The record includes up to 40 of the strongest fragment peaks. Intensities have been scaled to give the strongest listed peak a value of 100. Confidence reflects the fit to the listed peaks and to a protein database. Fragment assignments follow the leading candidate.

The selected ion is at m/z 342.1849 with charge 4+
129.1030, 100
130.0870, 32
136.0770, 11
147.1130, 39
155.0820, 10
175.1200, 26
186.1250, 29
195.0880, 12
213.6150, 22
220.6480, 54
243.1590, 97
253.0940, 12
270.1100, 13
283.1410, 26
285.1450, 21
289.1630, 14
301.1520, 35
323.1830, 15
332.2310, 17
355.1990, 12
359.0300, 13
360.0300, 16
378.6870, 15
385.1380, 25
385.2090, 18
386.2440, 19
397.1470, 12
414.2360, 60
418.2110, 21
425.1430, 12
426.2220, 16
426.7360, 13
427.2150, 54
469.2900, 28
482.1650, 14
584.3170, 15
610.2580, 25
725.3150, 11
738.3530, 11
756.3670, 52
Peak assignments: 129.10 is y(1)-H2O, 130.09 is y(1)-NH3, 147.11 is y(1), 155.08 is internal PG, 186.13 is b(2), 195.09 is internal HG, 253.09 is internal DH, 270.11 is internal PGD, 283.14 is b(3)-H2O, 285.15 is y(8)+++, 301.15 is b(3), 323.18 is internal HGK, 332.23 is y(3), 378.69 is y(7)++, 385.14 is internal PGDD, 386.24 is a(4), 414.24 is b(4), 418.21 is y(8)-H2O++, 425.14 is internal GDDH, 427.22 is y(8)++, 469.29 is y(4), 584.32 is y(5), 738.35 is y(7)-H2O, 756.37 is y(7)
Peptide matches:
* GKDLVPGDDHGKK | high, 99%
Mods: none
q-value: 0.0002
Precursor neutral mass: 1364.710 Da
Order not fixed by the main ion series: G1-K2, G7-D8, G11-K12

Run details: Organism: Arabidopsis thaliana. Soluble protein extracts from 6-day-old seedlings grown on plates with or without the plastid translation inhibitor lincomycin were analysed by DDA proteomics to find chloroplast transit peptide fragments. Wild type and gun1 mutants were compared; the runs here are wild type (Col-0) only. Recorded for this sample: strain: Col-0; genotype: wild type; material: seedlings (cotyledons); treatment: lincomycin; time: 6 days after sowing; extract: soluble protein fraction. Digestion: trypsin. The measurements were made on Q Exactive.